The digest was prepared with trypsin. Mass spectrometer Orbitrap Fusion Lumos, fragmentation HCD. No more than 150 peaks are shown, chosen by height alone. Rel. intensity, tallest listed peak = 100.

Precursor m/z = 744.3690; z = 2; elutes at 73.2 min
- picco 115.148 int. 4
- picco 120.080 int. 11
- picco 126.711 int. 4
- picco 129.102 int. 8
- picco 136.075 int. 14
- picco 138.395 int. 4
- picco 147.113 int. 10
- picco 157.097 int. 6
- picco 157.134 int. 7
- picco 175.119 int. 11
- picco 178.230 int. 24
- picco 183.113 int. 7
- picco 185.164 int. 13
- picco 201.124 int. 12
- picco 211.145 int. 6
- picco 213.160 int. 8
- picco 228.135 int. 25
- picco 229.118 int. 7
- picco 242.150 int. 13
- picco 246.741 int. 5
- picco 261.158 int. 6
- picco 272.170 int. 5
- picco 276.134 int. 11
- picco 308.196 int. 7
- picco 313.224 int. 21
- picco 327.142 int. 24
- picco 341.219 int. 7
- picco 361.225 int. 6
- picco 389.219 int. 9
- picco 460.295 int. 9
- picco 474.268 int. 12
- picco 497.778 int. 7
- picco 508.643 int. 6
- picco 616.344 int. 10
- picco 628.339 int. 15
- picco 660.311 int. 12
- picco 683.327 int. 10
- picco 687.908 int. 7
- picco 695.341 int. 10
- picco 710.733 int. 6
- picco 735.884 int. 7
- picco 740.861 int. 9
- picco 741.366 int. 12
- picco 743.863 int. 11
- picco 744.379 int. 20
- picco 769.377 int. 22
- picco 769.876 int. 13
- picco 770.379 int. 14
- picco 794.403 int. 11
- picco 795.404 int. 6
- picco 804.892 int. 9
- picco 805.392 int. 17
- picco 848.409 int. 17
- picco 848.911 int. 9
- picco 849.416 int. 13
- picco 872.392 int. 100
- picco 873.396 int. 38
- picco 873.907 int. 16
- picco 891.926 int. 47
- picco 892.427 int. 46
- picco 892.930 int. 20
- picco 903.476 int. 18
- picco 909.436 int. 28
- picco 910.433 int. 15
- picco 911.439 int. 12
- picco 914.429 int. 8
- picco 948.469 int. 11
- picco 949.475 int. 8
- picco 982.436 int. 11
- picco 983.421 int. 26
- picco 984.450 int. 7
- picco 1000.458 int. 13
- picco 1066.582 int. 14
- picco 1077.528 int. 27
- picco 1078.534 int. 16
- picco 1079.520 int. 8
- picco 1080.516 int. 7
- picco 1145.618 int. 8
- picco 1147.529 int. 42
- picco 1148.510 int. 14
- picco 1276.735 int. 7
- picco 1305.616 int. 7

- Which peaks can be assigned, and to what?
  y_8 872.392, y_10 1147.529, y_8+i 873.396, y_9-NH3 983.421, b_3 228.135, y_3 327.142, a_4 313.224, y_9 1000.458, internal GAL 242.150, y_6 660.311, y_9-H2O 982.436, imm. F 120.080, b_6 616.344, internal LFQ 389.219, a_2 129.102, b_4 341.219, b_2 157.097

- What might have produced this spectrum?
  VGALFQPDSFVHGN
Confidence: firm, 99%

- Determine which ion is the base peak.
  m/z: 872.392 | Ion: y_8 | Description: the last 8 residues (PDSFVHGN), charge 1+

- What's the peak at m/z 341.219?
  m/z: 341.219 | Ion: b_4 | Description: the first 4 residues (VGAL), charge 1+

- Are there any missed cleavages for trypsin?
  Count: 0.